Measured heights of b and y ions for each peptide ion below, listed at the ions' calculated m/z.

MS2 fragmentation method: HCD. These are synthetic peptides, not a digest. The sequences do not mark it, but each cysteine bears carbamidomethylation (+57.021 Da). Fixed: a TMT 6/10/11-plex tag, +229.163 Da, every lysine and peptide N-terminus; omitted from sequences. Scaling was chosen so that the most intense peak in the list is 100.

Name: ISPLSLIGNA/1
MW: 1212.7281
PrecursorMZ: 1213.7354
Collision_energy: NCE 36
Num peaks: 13
204.098 1 y2
261.119 2 y3
343.254 73 b1
374.203 1 y4
430.286 92 b2
527.339 7 b3
640.423 45 b4
727.455 100 b5
784.456 2 y8
840.539 52 b6
953.623 16 b7
1010.645 7 b8
1124.688 3 b9

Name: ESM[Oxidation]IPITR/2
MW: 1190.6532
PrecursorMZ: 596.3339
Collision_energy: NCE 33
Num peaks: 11
175.119 100 y1
276.167 9 y2
359.213 39 b1
446.245 15 b2
486.303 28 y4
593.280 28 b3
599.388 10 y5
706.364 50 b4
833.455 11 y7
916.501 13 b6
1017.549 8 b7

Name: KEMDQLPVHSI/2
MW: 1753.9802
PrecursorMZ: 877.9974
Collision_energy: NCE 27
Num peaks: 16
110.071 6 imm(H)
356.193 39 y3
552.314 46 y5
587.428 3 b1
602.344 17 b6++
650.870 10 b7++
665.398 3 y6
700.405 38 b8++
716.471 4 b2
768.934 100 b9++
793.457 11 y7
812.450 68 b10++
962.538 29 b4
1090.597 7 b5
1203.681 39 b6
1399.802 21 b8

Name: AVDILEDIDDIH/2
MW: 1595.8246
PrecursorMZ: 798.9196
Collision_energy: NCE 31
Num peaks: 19
156.077 100 y1
269.161 25 y2
301.207 6 b1
384.188 7 y3
400.276 6 b2
499.215 6 y4
515.303 23 b3
612.299 6 y5
628.387 19 b4
727.326 2 y6
741.471 17 b5
856.368 1 y7
870.513 12 b6
985.540 27 b7
1082.536 2 y9
1098.624 5 b8
1213.651 5 b9
1328.678 31 b10
1441.762 8 b11

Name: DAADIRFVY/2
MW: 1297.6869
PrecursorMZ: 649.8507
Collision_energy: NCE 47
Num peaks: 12
182.081 3 y1
281.150 2 y2
345.197 24 b1
416.234 19 b2
436.245 4 b6++
487.271 20 b3
584.319 4 y4
602.298 100 b4
697.403 36 y5
715.382 9 b5
812.430 2 y6
954.504 6 y8

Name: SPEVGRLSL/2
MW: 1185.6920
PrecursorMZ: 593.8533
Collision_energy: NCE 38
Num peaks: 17
132.102 9 y1
219.134 32 y2
317.202 100 b1
332.218 2 y3
414.255 9 b2
428.248 58 b6++
435.756 4 y8++
484.790 9 b7++
488.319 3 y4
528.306 24 b8++
543.298 70 b3
545.341 9 y5
642.366 38 b4
644.409 34 y6
699.387 16 b5
773.452 5 y7
870.504 70 y8